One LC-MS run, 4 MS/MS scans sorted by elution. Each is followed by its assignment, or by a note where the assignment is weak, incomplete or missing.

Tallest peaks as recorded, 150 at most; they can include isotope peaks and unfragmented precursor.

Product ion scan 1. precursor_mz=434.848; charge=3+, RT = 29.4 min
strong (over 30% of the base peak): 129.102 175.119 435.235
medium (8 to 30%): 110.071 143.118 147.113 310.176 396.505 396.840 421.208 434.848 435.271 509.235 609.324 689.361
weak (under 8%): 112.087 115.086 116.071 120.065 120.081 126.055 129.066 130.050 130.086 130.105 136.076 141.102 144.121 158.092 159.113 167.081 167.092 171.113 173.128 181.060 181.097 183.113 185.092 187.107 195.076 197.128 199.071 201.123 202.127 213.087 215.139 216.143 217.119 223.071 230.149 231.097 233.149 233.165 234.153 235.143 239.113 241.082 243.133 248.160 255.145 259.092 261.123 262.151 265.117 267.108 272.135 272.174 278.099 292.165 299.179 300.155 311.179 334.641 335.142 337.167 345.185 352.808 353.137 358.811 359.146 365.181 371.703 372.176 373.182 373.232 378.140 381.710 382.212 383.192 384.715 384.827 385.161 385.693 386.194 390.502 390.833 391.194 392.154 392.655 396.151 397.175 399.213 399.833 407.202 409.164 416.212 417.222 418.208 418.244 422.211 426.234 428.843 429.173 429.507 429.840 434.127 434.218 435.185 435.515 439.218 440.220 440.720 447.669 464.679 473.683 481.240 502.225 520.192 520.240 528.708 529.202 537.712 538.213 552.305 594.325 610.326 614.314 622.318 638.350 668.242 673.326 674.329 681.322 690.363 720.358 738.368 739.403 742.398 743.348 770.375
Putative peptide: DLQEMKEESR with a calcium ion in place of two protons (+37.947 Da) (unlocalised)
Confidence in the match: 90%
Annotation: 112.087 [imm R-NH3], 158.092 [y1-NH3], 175.119 [y1], 201.123 [a2], 202.127 [a2 iso1], 262.151 [y2], 358.811 [y8+++], 359.146 [y8+++ iso1], 373.182 [y3-H2O], 391.194 [y3], 392.154 [b6++], 392.655 [b6++ iso1], 396.505 [y9+++], 396.840 [y9+++ iso1], 397.175 [y9+++ iso2], 428.843 [p-H2O+++], 429.173 [p-NH3+++], 429.507 [p-NH3+++ iso1], 429.840 [p-NH3+++ iso2], 434.848 [p+++], 435.185 [p+++ iso1], 435.515 [p+++ iso2], 447.669 [b7-H2O++], 464.679 [y7-H2O++], 473.683 [y7++], 502.225 [y4-H2O], 520.240 [y4], 528.708 [y8-H2O++], 529.202 [y8-NH3++], 537.712 [y8++], 538.213 [y8++ iso1]

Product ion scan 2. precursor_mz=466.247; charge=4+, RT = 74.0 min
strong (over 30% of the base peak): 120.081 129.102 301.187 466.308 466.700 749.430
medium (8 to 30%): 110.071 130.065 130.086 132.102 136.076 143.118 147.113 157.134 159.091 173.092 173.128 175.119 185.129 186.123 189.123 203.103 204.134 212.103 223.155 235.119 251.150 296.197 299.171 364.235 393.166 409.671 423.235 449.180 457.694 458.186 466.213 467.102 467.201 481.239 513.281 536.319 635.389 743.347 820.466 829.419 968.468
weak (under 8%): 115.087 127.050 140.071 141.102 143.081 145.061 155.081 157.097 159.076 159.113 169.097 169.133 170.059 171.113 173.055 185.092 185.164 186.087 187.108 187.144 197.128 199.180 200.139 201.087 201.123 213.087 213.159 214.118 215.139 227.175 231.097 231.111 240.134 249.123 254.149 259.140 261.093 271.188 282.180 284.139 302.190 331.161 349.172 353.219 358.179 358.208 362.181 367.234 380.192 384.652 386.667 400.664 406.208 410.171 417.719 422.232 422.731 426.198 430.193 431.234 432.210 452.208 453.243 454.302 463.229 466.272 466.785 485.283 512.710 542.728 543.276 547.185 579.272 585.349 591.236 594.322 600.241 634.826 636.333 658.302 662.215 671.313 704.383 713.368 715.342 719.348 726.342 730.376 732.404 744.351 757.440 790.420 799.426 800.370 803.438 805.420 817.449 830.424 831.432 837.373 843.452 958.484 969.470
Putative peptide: TELHIPNVDLK[Carbamidomethyl]EDPGK
Confidence in the match: 15%
Other contenders: TELHIPNVDLKED[Carbamidomethyl]PGK - 10%; TELHIPNVDLKE[Carbamidomethyl]DPGK - 10%
Positional isomers that this scan does not fully resolve.
Annotation, taking the likeliest candidate: 110.071 [imm H], 129.102 [y1-H2O], 130.086 [y1-NH3], 147.113 [y1], 186.123 [y2-H2O], 187.108 [y2-NH3], 203.103 [a2], 204.134 [y2], 213.087 [b2-H2O], 231.097 [b2], 301.187 [y3], 302.190 [y3 iso1], 422.232 [y7++], 422.731 [y7++ iso1], 453.243 [a4], 463.229 [b4-H2O], 481.239 [b4], 594.322 [b5], 634.826 [y11++], 730.376 [y6], 805.420 [b7], 843.452 [y7], 958.484 [y8]

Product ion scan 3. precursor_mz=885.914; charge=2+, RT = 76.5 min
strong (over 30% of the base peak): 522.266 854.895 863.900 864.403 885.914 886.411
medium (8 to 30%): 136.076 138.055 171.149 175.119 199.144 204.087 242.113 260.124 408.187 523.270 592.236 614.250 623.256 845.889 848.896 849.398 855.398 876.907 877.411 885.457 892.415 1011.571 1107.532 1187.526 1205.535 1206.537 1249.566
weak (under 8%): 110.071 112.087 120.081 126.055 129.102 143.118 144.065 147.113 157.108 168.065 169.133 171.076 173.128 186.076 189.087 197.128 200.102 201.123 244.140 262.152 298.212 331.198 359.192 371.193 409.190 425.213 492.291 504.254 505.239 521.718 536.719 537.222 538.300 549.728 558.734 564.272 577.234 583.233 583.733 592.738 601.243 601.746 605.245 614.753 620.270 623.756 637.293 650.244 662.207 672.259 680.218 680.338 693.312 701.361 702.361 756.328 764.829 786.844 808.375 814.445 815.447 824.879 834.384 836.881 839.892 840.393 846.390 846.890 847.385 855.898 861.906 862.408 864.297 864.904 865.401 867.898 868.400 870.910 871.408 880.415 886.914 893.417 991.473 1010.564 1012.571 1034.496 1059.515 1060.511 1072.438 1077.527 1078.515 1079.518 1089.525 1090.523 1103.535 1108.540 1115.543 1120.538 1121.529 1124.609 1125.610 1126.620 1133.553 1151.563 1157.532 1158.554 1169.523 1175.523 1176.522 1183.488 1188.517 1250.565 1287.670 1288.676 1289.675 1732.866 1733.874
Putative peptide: VVVLDEPTSGVDPYSR with a calcium ion in place of two protons (+37.947 Da) (unlocalised)
Confidence in the match: 90%
Annotation: 112.087 [imm R-NH3], 136.076 [imm Y], 157.108 [y1-H2O], 171.149 [a2], 175.119 [y1], 199.144 [b2], 244.140 [y2-H2O], 262.152 [y2], 298.212 [b3], 408.187 [y3-NH3], 409.190 [y3-NH3 iso1], 425.213 [y3], 504.254 [y4-H2O], 505.239 [y4-NH3], 522.266 [y4], 523.270 [y4 iso1], 564.272 [b5], 620.270 [y5-NH3], 637.293 [y5], 672.259 [y12-NH3++], 693.312 [b6], 786.844 [y14++], 876.907 [p-H2O++], 877.411 [p-H2O++ iso1], 880.415 [y8], 885.914 [p++], 886.411 [p++ iso1], 886.914 [p++ iso2], 1078.515 [y10], 1079.518 [y10 iso1], 1249.566 [b12], 1250.565 [b12 iso1]

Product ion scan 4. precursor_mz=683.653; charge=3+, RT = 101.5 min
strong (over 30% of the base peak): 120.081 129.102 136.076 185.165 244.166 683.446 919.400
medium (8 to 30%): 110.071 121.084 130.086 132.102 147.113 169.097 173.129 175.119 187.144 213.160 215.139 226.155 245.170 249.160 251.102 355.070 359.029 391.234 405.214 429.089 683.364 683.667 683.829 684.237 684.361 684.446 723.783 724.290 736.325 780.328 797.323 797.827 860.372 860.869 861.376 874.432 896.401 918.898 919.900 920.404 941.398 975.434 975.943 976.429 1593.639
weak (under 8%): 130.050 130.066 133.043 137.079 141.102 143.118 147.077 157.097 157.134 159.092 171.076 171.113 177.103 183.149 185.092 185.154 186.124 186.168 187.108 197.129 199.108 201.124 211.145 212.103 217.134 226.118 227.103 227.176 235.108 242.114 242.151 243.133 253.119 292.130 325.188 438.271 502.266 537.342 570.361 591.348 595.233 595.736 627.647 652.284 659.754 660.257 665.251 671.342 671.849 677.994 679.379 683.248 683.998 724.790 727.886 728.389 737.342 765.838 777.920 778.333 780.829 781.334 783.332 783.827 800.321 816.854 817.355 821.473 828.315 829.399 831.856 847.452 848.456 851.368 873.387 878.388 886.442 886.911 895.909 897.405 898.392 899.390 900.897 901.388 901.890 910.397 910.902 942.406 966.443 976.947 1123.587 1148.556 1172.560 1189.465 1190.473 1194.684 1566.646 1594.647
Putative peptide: VLGFC[Carbamidomethyl]HYYLPEEQFPK with a sodium ion in place of a proton (+21.982 Da) (unlocalised)
Confidence in the match: 90%
Annotation: 110.071 [imm H], 120.081 [imm F], 121.084 [imm F iso1], 129.102 [y1-H2O], 130.086 [y1-NH3], 133.043 [imm C(cam)], 136.076 [imm Y], 137.079 [imm Y iso1], 143.118 [int. LG-CO], 147.113 [y1], 171.113 [int. LG], 183.149 [int. LP-CO], 185.165 [a2], 186.168 [a2 iso1], 211.145 [int. LP], 213.160 [b2], 226.155 [y2-H2O], 244.166 [y2], 245.170 [y2 iso1], 391.234 [y3], 502.266 [y4-NH3], 765.838 [b12++], 816.854 [y12++], 817.355 [y12++ iso1], 896.401 [y7], 897.405 [y7 iso1], 910.397 [y14-NH3++], 910.902 [y14-NH3++ iso1], 918.898 [y14++], 919.400 [y14++ iso1], 919.900 [y14++ iso2], 920.404 [y14++ iso3], 966.443 [y15-H2O++], 975.434 [y15++], 975.943 [y15++ iso1], 1172.560 [y9]

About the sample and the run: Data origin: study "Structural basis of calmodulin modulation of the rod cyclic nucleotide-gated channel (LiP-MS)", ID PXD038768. The specimen is from Bos taurus. Recorded for this sample: material: rod outer segment membranes. Proteolysis was carried out with trypsin. Instrument used: Orbitrap Exploris 480. Fragmentation used: HCD.